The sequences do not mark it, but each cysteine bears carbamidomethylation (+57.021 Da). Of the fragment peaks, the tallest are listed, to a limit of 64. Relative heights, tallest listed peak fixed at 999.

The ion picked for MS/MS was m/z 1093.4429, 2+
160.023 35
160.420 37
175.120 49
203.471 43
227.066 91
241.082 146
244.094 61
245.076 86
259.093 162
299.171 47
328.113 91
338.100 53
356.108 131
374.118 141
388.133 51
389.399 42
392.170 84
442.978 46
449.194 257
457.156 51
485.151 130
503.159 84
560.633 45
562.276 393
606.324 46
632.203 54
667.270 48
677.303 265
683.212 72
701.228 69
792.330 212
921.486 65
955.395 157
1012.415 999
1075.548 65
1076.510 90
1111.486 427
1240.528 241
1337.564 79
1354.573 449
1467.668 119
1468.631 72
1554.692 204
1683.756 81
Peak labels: 175.12 = y1 +R, 392.17 = y3 +GC, 449.19 = y4 +G, 562.28 = y5 +I, 677.30 = y6 +D, 792.33 = y7 +D, 955.40 = y8 +Y, 1012.42 = y9 +G, 1111.49 = y10 +V, 1240.53 = y11 +E, 1354.57 = y12 +N, 1467.67 = y13 +L, 1554.69 = y14 +S, 245.08 = b2 +ED, 374.12 = b3 +E, 503.16 = b4 +E, 632.20 = b5 +E, 227.07 = b2-18, 356.11 = b3-18, 485.15 = b4-18, 701.23 = b6-18, 241.08 = internal EE-18, 244.09 = internal NE, 259.09 = internal EE, 388.13 = internal EEE
Match: EDEEESLNEVGYDDIGGCR [99%]
Modified residues: only the fixed ones | Elemental formula: C87H132N24O40S | Theoretical neutral mass: 2184.8753 Da | Mass error: -1.9 ppm | Share of listed intensity explained: 82% | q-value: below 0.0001 | Source protein: Transitional endoplasmic reticulum ATPase (VCP, P55072) | Species: Homo sapiens | Precursor neutral mass: 2184.871 Da | Order taken from the database: E1-D2, G17-C18

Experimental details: Sample from Homo sapiens. Conditions of this sample: material: retinal pigment epithelium, organelle-enriched fraction; clinical group: no AMD (Minnesota Grading System stage 1). Enzyme used for proteolysis: trypsin. The mass spectrometer was Orbitrap Fusion Lumos.